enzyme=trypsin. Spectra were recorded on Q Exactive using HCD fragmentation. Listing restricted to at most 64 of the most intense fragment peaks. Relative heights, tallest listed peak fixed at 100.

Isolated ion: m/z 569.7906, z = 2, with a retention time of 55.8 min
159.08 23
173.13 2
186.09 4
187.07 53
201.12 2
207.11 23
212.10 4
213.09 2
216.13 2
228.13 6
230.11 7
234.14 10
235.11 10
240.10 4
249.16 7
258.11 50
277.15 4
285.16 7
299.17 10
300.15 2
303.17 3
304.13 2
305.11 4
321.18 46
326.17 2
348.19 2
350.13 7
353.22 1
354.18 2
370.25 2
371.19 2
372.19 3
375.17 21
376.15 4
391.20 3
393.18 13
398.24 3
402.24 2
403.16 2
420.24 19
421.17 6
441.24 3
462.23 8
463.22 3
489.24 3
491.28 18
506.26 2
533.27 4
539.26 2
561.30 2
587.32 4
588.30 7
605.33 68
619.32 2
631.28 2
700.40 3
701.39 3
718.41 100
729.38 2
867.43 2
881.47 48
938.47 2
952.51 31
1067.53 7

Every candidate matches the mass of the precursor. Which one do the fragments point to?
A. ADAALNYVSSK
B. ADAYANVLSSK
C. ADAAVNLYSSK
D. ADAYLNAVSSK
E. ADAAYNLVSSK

Candidate D.

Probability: 0.99
Peak labels:
234.14  y2
321.18  y3
420.24  y4
491.28  y5
605.33  y6
303.17  y6²⁺
718.41  y7
881.47  y8
441.24  y8²⁺
952.51  y9
1067.53  y10
187.07  b2
258.11  b3
421.17  b4
216.13  y2-H2O
402.24  y4-H2O
587.32  y6-H2O
588.30  y6-NH3
700.40  y7-H2O
701.39  y7-NH3
240.10  b3-H2O
403.16  b4-H2O
631.28  b6-NH3
159.08  a2
230.11  a3
393.18  a4
186.09  int. NA
207.11  int. AY-CO
228.13  int. LN
235.11  int. AY
249.16  int. YL-CO
277.15  int. YL
285.16  int. NAV
299.17  int. LNA
348.19  int. AYL
350.13  int. DAY
372.19  int. NAVS
391.20  int. YLN
398.24  int. LNAV
462.23  int. AYLN